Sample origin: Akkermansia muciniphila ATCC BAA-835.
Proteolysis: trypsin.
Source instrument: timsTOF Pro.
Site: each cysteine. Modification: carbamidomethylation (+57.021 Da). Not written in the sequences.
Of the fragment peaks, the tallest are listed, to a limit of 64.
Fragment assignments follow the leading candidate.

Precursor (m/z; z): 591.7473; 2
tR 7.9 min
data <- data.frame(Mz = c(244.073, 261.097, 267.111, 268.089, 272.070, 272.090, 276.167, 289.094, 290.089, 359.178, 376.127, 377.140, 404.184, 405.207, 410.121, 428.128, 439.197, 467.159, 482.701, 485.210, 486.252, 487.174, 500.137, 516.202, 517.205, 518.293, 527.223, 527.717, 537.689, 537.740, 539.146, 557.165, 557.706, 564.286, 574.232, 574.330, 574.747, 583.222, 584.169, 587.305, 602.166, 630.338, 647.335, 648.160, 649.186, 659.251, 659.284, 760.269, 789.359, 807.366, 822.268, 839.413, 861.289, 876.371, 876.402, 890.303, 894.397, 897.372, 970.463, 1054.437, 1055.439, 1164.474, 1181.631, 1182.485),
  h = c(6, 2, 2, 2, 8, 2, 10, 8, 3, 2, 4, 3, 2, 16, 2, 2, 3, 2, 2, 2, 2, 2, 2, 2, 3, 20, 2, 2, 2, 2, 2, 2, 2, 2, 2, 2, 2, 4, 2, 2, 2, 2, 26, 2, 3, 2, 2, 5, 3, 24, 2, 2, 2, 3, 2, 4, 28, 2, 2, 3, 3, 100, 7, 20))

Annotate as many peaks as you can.
276.17 = y2+ | 405.21 = y3+ | 518.29 = y4+ | 647.34 = y5+ | 807.37 = y6+ | 404.18 = y6++ | 894.40 = y7+ | 1054.44 = y8+ | 527.72 = y8++ | 289.09 = b2+ | 376.13 = b3+ | 789.36 = y6-H2O+ | 272.07 = b2-NH3+ | 760.27 = b6-H2O+ | 890.30 = b7-NH3+ | 261.10 = a2+ | 1182.49 = precursor+ | 1055.44 = y8+ M+1

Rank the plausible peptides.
{"QCSCELETR": "firm, 99%"}

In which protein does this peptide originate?
PA14 domain-containing protein (Amuc_0084, B2ULE0), residues 516 to 524; it is shared, with other genes numbering 2.

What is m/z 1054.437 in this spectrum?
You are looking at y8+ at m/z 1054.437, which corresponds to the last 8 residues (CSCELETR), charge 1+.

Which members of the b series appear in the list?
b2 and b3.